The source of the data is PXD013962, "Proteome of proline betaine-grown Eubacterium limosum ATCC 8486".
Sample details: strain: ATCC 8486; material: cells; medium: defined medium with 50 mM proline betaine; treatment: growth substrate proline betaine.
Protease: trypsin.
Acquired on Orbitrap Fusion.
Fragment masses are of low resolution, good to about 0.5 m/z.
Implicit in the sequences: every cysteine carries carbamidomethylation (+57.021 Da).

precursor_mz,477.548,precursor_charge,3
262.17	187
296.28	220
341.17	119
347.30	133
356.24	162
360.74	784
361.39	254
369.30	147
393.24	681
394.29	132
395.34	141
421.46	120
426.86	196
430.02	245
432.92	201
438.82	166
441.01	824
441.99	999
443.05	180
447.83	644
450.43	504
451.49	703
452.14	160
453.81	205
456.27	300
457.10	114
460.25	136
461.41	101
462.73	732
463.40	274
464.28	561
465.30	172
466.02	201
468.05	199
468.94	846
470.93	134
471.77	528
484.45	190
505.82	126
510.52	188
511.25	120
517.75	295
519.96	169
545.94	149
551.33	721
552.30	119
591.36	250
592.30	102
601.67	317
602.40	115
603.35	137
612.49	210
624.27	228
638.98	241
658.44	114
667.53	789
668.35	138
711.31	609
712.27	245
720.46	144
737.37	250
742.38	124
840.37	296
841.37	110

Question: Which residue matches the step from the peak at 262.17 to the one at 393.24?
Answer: gap=131.07; residue=methionine (M); residue mass=131.04

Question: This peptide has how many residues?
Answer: 12 amino acid residues.

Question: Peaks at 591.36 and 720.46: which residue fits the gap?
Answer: The spacing of 129.10 matches glutamate (E), whose residue mass is 129.04.

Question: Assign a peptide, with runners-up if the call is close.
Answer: PGWHIECSAMSR
Match probability: 99%

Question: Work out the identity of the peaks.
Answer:
y2: 262.17
y3: 393.24
y4: 464.28
y5: 551.33
y6: 711.31
y6^2: 356.24
y7: 840.37
y9^2: 545.94
y10^2: 638.98
y11^2: 667.53
b3: 341.17
b5: 591.36
b5^2: 296.28
b6: 720.46
b6^2: 360.74
b7^2: 441.01
b8^2: 484.45
b9^2: 519.96
b4-H2O: 460.25
prec-H2O^3: 471.77
y3 isotope: 394.29
y4 isotope: 465.30
y5 isotope: 552.30
b5 isotope: 592.30
y6 isotope: 712.27
y7 isotope: 841.37